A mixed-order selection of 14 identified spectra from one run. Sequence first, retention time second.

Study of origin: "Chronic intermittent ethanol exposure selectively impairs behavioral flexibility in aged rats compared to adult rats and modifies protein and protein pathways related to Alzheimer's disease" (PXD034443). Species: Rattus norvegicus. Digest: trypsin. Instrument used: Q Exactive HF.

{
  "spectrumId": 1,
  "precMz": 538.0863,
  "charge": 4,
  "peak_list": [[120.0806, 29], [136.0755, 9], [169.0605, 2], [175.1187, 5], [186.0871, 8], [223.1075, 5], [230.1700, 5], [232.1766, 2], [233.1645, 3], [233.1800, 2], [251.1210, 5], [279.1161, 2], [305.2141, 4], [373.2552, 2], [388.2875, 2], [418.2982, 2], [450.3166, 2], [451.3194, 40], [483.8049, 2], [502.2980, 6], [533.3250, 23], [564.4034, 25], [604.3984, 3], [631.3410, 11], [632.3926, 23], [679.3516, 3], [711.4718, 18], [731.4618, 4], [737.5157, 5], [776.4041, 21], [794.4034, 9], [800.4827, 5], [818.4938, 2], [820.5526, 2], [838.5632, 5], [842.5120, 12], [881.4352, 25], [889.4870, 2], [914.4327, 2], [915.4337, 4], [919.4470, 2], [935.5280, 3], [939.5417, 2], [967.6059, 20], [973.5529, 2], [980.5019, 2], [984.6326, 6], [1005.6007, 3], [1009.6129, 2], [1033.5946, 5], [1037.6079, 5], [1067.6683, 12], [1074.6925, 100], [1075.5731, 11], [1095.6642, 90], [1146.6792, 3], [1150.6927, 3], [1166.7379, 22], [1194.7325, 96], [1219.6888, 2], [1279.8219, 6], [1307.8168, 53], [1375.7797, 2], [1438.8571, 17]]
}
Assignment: (tmtpro)-K(tmtpro)TEQVIMFLK(tmtpro)
Match probability: 0.99
Peak annotations:
1194.73 b5
1095.66 b4
1307.82 b6
451.32 y1
120.08 Imm-F
564.40 y2
1166.74 a5
967.61 b3
711.47 y3
1438.86 b7
842.51 y4
1067.67 a4
1279.82 a6
838.56 b2
737.52 b1
251.12 internal MF-CO
305.21 cleaved tag
820.55 b2-H2O
279.12 internal MF
tR = 75.1 min

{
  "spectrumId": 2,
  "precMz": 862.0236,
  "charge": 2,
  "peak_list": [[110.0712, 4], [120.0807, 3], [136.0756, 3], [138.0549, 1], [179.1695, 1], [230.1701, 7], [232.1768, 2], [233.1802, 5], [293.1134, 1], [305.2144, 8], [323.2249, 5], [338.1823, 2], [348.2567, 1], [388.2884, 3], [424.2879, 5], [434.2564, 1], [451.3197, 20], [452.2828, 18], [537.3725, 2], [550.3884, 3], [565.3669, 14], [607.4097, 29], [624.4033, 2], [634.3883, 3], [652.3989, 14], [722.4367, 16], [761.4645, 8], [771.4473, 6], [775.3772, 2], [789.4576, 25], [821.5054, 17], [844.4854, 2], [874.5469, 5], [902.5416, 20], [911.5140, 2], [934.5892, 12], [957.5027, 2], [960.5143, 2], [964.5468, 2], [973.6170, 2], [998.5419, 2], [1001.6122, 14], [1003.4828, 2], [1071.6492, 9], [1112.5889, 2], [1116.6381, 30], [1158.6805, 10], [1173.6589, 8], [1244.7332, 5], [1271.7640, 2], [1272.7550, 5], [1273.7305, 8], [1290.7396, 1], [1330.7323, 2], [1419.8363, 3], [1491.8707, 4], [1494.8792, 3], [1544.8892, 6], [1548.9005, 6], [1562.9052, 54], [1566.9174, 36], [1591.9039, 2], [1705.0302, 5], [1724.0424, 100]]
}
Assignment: (tmtpro)-FLSHLVDGVK(tmtpro)
Match probability: 0.99
Peak annotations:
1116.64 b7
607.41 y3
789.46 b4
902.54 b5
451.32 y1
452.28 b1
821.51 y5
722.44 y4
652.40 b3
565.37 b2
1001.61 b6
934.59 y6
1158.68 y8
1071.65 y7
305.21 cleaved tag
761.46 a4
1173.66 b8
771.45 b4-H2O
874.55 a5
424.29 a1
110.07 Imm-H
550.39 y2
120.08 Imm-F
634.39 b3-H2O
537.37 a2
1271.76 y9
338.18 internal LSH
973.62 a6
624.40 a3
tR = 73.6 min

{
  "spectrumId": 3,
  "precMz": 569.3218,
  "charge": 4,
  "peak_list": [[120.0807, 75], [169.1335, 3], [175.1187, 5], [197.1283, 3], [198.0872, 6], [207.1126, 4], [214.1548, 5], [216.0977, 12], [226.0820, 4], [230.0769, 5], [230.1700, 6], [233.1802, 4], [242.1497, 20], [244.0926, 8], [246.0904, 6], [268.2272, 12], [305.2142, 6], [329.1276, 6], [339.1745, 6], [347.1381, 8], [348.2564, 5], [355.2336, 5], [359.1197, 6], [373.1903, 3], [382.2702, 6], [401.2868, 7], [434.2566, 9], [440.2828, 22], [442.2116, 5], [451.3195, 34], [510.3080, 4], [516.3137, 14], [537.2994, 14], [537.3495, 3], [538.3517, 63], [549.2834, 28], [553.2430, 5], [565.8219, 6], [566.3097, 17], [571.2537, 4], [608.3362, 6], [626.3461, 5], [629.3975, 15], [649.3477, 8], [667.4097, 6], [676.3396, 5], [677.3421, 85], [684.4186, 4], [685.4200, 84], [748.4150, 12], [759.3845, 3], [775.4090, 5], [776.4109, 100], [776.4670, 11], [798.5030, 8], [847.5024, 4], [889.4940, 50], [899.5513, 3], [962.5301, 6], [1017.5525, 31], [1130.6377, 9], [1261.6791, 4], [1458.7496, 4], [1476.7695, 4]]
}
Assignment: (tmtpro)-EDQVIQLMNTIFSK(tmtpro)
Match probability: 0.99
Peak annotations:
776.41 b4
677.34 b3
685.42 y3
120.08 Imm-F
538.35 y2
889.49 b5
451.32 y1
1017.55 b6
549.28 b2
242.15 internal IQ
216.10 internal NT
748.42 a4
434.26 b1
1130.64 b7
649.35 a3
244.09 internal DQ
798.50 y4
347.14 internal MNT
329.13 internal MNT-H2O
246.09 internal MN
667.41 y3-H2O
305.21 cleaved tag
198.09 internal NT-H2O
214.15 internal IQ-CO
355.23 internal IQL
1458.75 b10-H2O
1476.77 b10
1261.68 b8
373.19 internal QLM
899.55 y5
759.38 b4-NH3
tR = 104.3 min

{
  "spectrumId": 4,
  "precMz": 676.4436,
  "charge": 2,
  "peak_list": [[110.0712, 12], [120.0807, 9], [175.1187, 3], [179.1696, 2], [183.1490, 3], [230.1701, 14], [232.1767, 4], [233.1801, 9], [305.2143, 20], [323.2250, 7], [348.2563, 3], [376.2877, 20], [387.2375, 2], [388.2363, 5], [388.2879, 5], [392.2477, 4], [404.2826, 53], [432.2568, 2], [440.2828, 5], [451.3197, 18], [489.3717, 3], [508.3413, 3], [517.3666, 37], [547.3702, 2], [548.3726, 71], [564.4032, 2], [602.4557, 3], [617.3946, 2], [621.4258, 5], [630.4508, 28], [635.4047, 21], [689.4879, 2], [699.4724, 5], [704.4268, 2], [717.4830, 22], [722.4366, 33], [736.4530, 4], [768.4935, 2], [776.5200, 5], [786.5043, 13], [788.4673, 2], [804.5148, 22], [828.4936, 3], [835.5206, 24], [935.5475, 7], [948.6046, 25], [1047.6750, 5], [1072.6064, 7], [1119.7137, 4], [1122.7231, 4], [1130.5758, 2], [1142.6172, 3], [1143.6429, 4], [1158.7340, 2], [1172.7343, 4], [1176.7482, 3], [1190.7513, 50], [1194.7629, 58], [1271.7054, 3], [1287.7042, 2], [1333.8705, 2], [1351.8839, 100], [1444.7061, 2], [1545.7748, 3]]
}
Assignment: (tmtpro)-VILSSPK(tmtpro)
Match probability: 0.90
Other candidates: (tmtpro)-VLISSPK(tmtpro) (prob. 0.10)
Mass alone cannot separate the I and L versions.
Peak annotations for the leading candidate:
1351.88 precursor
548.37 y2
404.28 b1
517.37 b2
722.44 y4
630.45 b3
948.60 y6
835.52 y5
717.48 b4
804.51 b5
635.40 y3
305.21 cleaved tag
376.29 a1
451.32 y1
786.50 b5-H2O
699.47 b4-H2O
776.52 a5
489.37 a2
602.46 a3
617.39 y3-H2O
704.43 y4-H2O
689.49 a4
tR = 57.6 min

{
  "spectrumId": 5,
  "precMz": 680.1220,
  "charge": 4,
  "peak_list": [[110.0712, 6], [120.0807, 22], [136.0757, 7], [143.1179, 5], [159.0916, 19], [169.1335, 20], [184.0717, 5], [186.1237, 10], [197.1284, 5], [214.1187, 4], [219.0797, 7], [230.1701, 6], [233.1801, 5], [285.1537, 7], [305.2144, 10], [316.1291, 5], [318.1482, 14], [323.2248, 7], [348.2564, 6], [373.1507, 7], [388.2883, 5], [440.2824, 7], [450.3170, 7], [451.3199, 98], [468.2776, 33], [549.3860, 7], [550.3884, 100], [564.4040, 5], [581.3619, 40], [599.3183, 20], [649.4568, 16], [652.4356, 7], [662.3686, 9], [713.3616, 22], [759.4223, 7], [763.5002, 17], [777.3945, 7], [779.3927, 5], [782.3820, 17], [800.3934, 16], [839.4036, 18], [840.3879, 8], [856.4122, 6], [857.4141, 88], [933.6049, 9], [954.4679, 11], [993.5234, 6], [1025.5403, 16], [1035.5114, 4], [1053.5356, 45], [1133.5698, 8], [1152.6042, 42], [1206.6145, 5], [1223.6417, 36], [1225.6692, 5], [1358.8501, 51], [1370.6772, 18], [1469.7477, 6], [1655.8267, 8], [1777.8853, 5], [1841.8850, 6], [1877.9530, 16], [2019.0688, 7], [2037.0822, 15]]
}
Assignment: (tmtpro)-YMNSGPVVAM(ox)VWEGLNVVK(tmtpro)
Match probability: 0.99
Peak annotations:
550.39 y2
451.32 y1
857.41 b5
1053.54 b7
1152.60 b8
1223.64 b9
468.28 b1
713.36 b3
599.32 b2
169.13 internal PV-CO
159.09 Imm-W
839.40 b5-H2O
1370.68 b10
782.38 b4-H2O
763.50 y4
649.46 y3
1025.54 a7
800.39 b4
318.15 internal VAM(ox)
954.47 b6
186.12 internal NV-CO
305.21 cleaved tag
933.60 y6
840.39 b5-NH3
1655.83 b12
440.28 a1
219.08 internal AM(ox)
373.15 internal WEG
136.08 Imm-Y
285.15 internal GLN
1469.75 b11
1841.89 b14
1777.89 b14-CH4SO
197.13 internal PV
1206.61 b9-NH3
316.13 internal WE
214.12 internal NV
tR = 96.3 min

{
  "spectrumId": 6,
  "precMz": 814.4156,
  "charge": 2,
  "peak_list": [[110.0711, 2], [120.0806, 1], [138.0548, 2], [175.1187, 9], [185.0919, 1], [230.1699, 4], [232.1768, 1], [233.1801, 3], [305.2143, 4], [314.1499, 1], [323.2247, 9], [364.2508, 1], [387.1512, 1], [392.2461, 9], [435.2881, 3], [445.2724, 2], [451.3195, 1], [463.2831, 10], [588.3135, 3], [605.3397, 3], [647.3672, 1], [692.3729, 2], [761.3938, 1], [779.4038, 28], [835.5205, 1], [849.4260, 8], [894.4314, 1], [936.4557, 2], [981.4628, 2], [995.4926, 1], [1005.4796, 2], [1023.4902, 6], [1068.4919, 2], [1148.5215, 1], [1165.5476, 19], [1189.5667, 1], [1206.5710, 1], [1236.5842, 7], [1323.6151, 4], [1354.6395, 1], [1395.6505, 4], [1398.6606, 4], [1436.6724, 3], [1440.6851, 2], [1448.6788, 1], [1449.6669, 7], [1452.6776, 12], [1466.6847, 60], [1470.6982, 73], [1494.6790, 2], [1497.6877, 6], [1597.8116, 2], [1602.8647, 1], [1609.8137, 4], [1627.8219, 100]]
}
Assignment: (tmtpro)-SAPSSDSSPSFVR
Match probability: 0.99
Peak annotations:
1627.82 precursor
779.40 y7
1165.55 y11
463.28 b2
392.25 b1
175.12 y1
849.43 b6
1236.58 y12
1023.49 b8
305.21 cleaved tag
605.34 y5
588.31 y5-NH3
435.29 a2
936.46 b7
692.37 y6
1005.48 b8-H2O
445.27 b2-H2O
1068.49 y10
981.46 y9
120.08 Imm-F
1148.52 y11-NH3
894.43 y8
995.49 a8
647.37 b4
364.25 a1
1189.57 b10-H2O
761.39 y7-H2O
1354.64 b11
387.15 internal PSSD
tR = 38.9 min

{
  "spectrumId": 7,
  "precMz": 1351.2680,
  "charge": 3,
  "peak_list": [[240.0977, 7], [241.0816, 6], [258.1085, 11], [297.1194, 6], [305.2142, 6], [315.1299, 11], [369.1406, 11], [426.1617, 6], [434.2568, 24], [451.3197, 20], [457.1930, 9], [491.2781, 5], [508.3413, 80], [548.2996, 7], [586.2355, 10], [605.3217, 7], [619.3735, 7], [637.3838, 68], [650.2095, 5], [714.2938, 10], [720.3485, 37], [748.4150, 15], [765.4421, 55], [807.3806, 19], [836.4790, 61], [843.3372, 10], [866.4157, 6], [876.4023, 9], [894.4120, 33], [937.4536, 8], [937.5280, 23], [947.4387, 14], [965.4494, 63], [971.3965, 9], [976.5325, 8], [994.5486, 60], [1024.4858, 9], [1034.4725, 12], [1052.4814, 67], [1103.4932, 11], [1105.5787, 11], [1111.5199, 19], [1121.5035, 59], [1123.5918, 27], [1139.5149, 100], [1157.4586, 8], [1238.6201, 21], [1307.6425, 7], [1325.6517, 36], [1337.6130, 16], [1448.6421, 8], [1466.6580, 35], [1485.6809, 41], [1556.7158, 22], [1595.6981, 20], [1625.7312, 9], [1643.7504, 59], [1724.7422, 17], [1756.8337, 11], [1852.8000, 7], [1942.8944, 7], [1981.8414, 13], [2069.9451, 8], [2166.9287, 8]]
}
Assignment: (tmtpro)-EGGGDSSASSPTEEEQEQGEISAC(cam)SDEGTAQEGK(tmtpro)
Match probability: 0.99
Peak annotations:
1139.51 b10
508.34 y2
637.38 y3
1052.48 b9
965.45 b8
836.48 y5
994.55 y7
1121.50 b10-H2O
1643.75 y13
765.44 y4
1485.68 y11
720.35 b5
1325.65 y10
1466.66 b13
894.41 b7
1123.59 y8
434.26 b1
937.53 y6
1556.72 y12
1238.62 y9
1595.70 b14
451.32 y1
807.38 b6
1111.52 a10
1724.74 b15
1337.61 b12
748.42 y4-NH3
947.44 b8-H2O
1981.84 b17
1034.47 b9-H2O
1756.83 y14
258.11 internal EQ
1105.58 y8-H2O
315.13 internal EQG
586.24 internal PTEEE
714.29 internal PTEEEQ
1625.73 y13-H2O
876.40 b7-H2O
457.19 internal PTEE
1024.49 a9
937.45 a8
976.53 y7-H2O
2166.93 b19
1448.64 b13-H2O
1942.89 y16
619.37 y3-H2O
605.32 b4
1852.80 b16
240.10 internal EQ-H2O
548.30 b3
1307.64 y10-H2O
866.42 a7
297.12 internal EQG-H2O
305.21 cleaved tag
491.28 b2
tR = 44.8 min

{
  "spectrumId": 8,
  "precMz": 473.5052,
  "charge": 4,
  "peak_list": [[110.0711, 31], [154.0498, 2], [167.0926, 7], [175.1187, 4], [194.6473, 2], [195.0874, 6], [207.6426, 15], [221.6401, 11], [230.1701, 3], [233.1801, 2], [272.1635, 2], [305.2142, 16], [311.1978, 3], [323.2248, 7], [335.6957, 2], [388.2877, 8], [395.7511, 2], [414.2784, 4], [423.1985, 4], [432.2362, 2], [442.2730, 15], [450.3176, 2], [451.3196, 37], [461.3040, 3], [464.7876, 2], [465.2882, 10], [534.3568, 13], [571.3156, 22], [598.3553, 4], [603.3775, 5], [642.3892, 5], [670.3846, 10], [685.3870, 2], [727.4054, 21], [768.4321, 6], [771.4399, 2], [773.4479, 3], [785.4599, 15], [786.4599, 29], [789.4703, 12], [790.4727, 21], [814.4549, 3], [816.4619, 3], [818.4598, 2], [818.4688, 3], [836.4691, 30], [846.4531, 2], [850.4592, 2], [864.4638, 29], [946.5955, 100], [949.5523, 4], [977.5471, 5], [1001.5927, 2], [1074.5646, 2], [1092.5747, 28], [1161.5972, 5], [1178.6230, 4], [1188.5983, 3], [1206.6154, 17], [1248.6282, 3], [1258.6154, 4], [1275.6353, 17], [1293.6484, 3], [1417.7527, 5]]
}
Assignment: (tmtpro)-HEVGHIDNSM(ox)K(tmtpro)
Match probability: 0.99
Peak annotations:
451.32 y1
110.07 Imm-H
836.47 a5
864.46 b5
1092.57 b7
571.32 b2
727.41 b4
1275.64 b9-H2O
1206.62 b8
305.21 cleaved tag
442.27 b1
534.36 y2-CH4SO
221.64 b1++
670.38 b3
167.09 internal GH-CO
195.09 internal GH
977.55 b6
642.39 a3
598.36 y2
1178.62 a8
949.55 a6
414.28 a1
423.20 internal EVGH
1293.65 b9
1188.60 b8-H2O
685.39 y3
335.70 b3++
1074.56 b7-H2O
846.45 b5-H2O
850.46 y5-CH4SO
tR = 24.3 min

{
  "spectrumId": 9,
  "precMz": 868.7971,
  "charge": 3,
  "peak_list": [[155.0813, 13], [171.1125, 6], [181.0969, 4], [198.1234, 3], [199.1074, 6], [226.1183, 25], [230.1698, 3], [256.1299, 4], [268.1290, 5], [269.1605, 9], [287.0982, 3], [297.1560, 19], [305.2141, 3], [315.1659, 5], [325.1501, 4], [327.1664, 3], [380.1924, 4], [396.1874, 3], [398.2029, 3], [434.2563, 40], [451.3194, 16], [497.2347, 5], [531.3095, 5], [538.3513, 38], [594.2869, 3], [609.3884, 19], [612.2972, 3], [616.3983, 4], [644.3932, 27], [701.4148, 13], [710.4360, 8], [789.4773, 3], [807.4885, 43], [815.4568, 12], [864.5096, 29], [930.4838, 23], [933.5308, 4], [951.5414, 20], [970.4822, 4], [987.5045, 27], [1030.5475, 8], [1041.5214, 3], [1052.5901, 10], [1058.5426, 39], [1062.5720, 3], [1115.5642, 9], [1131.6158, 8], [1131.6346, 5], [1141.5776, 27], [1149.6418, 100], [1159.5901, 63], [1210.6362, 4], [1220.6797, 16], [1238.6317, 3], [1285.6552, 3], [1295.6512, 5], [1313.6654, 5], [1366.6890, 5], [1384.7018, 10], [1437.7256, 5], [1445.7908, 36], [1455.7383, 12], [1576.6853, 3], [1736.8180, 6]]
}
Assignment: (tmtpro)-EPLGNDGATPGAAPTSGPTASK(tmtpro)
Match probability: 0.99
Peak annotations:
1149.64 y9
1159.59 b9
807.49 y5
434.26 b1
1058.54 b8
538.35 y2
1445.79 y13
864.51 y6
1141.58 b9-H2O
987.50 b7
644.39 b3
226.12 internal PGA
930.48 b6
951.54 y7
297.16 internal PGAA
609.39 y3
1220.68 y10
451.32 y1
155.08 internal PG
701.41 b4
1455.74 b13
815.46 b5
1384.70 b12
1052.59 y8
1030.55 a8
710.44 y4
199.11 internal TP
171.11 internal LG
1295.65 b11-H2O
1366.69 b12-H2O
531.31 b2
1437.73 b13-H2O
1313.67 b11
1131.63 y9-H2O
497.23 internal PLGND
933.53 y7-H2O
181.10 internal TP-H2O
970.48 b7-NH3
256.13 internal TPG
616.40 a3
327.17 internal GATP
287.10 internal GND
305.21 cleaved tag
789.48 y5-H2O
1041.52 b8-NH3
1238.63 b10-H2O
tR = 51.4 min

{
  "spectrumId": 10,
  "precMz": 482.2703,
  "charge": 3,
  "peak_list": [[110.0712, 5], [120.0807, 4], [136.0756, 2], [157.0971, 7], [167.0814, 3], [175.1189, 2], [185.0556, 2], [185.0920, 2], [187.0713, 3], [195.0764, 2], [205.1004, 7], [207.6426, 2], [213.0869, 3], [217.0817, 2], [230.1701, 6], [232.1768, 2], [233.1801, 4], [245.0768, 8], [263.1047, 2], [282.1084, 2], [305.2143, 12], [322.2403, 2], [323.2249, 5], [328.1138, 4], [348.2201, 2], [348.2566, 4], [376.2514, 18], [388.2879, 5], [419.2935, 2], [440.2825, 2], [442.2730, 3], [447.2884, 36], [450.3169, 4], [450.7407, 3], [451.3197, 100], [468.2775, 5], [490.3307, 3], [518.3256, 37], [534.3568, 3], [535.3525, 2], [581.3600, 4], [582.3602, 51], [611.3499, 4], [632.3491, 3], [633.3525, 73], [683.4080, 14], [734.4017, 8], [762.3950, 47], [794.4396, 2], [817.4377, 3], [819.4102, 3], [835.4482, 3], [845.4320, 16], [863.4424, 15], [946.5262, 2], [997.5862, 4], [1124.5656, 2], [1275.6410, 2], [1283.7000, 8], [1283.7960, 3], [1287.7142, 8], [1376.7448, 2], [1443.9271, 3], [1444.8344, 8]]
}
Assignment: (tmtpro)-AAADETMK(tmtpro)
Match probability: 0.99
Peak annotations:
451.32 y1
633.35 b4
582.36 y2
762.40 b5
518.33 b3
447.29 b2
376.25 b1
845.43 b6-H2O
863.44 b6
683.41 y3
305.21 cleaved tag
734.40 a5
245.08 internal DE
348.26 a1
835.45 a6
187.07 internal AD
490.33 a3
217.08 internal DE-CO
794.44 y4-H2O
419.29 a2
tR = 35.7 min

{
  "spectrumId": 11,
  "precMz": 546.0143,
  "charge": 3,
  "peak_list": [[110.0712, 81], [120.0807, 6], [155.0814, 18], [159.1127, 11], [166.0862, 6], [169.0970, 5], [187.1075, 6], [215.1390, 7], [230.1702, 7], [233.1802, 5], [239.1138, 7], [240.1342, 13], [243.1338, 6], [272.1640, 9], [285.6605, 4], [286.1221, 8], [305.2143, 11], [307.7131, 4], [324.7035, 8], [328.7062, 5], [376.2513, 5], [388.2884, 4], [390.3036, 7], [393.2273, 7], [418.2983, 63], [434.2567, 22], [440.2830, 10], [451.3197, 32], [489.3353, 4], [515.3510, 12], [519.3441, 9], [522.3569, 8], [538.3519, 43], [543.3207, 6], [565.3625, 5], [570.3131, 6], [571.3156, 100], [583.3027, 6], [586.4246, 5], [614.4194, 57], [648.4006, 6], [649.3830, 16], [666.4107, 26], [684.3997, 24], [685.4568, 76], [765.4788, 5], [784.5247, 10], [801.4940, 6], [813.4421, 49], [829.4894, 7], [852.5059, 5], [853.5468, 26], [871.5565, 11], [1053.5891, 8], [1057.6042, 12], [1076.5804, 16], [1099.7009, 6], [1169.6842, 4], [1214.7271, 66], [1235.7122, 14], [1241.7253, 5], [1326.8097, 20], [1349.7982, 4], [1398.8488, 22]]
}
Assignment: (tmtpro)-LPVAVSVQSK(tmtpro)
Match probability: 0.99
Peak annotations:
685.46 b4
418.30 b1
614.42 b3
538.35 y2
451.32 y1
666.41 y3
853.55 b6-H2O
649.38 y3-NH3
515.35 b2
871.56 b6
305.21 cleaved tag
784.52 b5
324.70 y3-H2O++
390.30 a1
648.40 y3-H2O
586.42 a3
765.48 y4
852.51 y5
tR = 68.4 min

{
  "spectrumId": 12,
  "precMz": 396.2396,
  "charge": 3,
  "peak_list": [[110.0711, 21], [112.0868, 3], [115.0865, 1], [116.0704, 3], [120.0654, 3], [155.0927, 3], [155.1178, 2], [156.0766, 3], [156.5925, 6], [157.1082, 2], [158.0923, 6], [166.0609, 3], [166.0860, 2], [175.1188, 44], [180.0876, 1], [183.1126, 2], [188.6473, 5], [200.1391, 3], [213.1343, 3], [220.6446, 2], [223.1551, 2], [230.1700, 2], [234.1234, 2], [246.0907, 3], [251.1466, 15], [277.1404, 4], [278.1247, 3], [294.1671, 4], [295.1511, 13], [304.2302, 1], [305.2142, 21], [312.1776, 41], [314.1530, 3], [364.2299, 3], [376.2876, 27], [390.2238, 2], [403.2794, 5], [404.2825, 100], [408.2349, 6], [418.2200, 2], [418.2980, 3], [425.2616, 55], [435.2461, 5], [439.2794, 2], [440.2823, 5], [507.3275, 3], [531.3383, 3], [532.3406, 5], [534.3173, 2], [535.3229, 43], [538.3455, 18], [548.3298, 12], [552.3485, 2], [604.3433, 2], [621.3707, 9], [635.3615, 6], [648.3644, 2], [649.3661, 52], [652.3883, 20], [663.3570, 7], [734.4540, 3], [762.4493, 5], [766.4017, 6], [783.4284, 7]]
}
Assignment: (tmtpro)-VMNILHR
Match probability: 0.99
Peak annotations:
404.28 b1
425.26 y3
649.37 b3
175.12 y1
535.32 b2
312.18 y2
376.29 a1
305.21 cleaved tag
110.07 Imm-H
652.39 y5
538.35 y4
295.15 y2-NH3
621.37 a3
783.43 y6
635.36 y5-NH3
766.40 y6-NH3
158.09 y1-NH3
156.59 y2++
408.23 y3-NH3
762.45 b4
294.17 y2-H2O
246.09 internal MN
213.13 y3++
734.45 a4
507.33 a2
112.09 Imm-R-NH3
157.11 y1-H2O
tR = 48.4 min

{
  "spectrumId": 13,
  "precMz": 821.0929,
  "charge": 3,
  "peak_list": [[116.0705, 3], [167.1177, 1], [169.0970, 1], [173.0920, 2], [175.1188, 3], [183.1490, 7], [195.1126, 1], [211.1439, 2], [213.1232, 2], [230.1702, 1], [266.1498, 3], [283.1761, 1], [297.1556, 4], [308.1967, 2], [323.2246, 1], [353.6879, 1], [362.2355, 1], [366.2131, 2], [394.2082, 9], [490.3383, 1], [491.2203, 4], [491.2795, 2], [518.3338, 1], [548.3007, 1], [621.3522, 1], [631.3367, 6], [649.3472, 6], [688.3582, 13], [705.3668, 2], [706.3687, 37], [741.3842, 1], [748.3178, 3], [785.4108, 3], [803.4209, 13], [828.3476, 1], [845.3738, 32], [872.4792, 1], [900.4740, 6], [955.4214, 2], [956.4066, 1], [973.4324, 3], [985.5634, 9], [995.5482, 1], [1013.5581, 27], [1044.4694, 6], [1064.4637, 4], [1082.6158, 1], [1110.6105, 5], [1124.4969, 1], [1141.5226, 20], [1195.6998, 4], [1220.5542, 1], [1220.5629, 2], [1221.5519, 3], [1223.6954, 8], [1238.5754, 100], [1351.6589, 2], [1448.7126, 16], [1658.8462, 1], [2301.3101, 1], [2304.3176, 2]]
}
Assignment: (tmtpro)-GEGTGPPLPLPPAQPGAESGGDR
Match probability: 0.99
Peak annotations:
1238.58 y13
706.37 b5
845.37 y9
1013.56 b8
1141.52 y12
1448.71 y15
688.36 b5-H2O
803.42 b6
985.56 a8
394.21 internal PPAQ
1223.70 b10
183.15 internal PL-CO
900.47 b7
631.34 b4-H2O
649.35 b4
1044.47 y11
1110.61 b9
297.16 internal PAQ
1195.70 a10
491.22 y5
785.41 b6-H2O
175.12 y1
973.43 y10
1221.55 y13-NH3
266.15 internal PPA
748.32 y8
1351.66 y14
211.14 internal PL
1220.56 y13-H2O
308.20 internal PPL
955.42 y10-H2O
491.28 b2
956.41 y10-NH3
518.33 internal PPLPL
1124.50 y12-NH3
169.10 internal PA
872.48 a7
995.55 b8-H2O
548.30 b3
828.35 y9-NH3
195.11 internal PP
362.24 b1
1658.85 y17
621.35 a4
167.12 internal PP-CO
1082.62 a9
tR = 67.0 min

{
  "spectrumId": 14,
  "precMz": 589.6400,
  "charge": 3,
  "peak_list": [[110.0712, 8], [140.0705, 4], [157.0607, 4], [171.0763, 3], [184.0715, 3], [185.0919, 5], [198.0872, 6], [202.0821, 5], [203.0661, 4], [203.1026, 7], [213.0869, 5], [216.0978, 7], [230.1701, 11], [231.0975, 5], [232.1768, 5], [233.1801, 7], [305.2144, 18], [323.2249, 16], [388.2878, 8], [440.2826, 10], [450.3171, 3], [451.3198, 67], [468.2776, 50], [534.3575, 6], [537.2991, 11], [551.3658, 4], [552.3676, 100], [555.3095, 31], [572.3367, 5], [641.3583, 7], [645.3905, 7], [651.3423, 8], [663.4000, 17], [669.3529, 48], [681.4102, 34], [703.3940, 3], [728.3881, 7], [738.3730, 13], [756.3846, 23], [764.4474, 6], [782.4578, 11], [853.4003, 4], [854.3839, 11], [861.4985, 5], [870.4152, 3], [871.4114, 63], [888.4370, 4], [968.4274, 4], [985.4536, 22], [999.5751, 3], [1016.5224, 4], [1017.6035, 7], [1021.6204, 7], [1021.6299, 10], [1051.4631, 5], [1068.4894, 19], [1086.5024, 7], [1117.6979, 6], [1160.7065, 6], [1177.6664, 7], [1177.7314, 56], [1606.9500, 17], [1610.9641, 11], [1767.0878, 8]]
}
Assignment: (tmtpro)-YSNSDNTETK(tmtpro)
Match probability: 0.99
Peak annotations:
552.37 y2
451.32 y1
871.41 b5
468.28 b1
669.35 b3
681.41 y3
555.31 b2
756.38 b4
985.45 b6
1068.49 b7-H2O
305.21 cleaved tag
663.40 y3-H2O
738.37 b4-H2O
537.30 b2-H2O
854.38 b5-NH3
782.46 y4
440.28 a1
651.34 b3-H2O
1086.50 b7
203.10 internal TE-CO
728.39 a4
216.10 internal NT
641.36 a3
198.09 internal NT-H2O
764.45 y4-H2O
534.36 y2-H2O
213.09 internal TE-H2O
231.10 internal TE
202.08 internal SN
968.43 b6-NH3
853.40 b5-H2O
203.07 internal SD
184.07 internal SN-H2O
tR = 30.1 min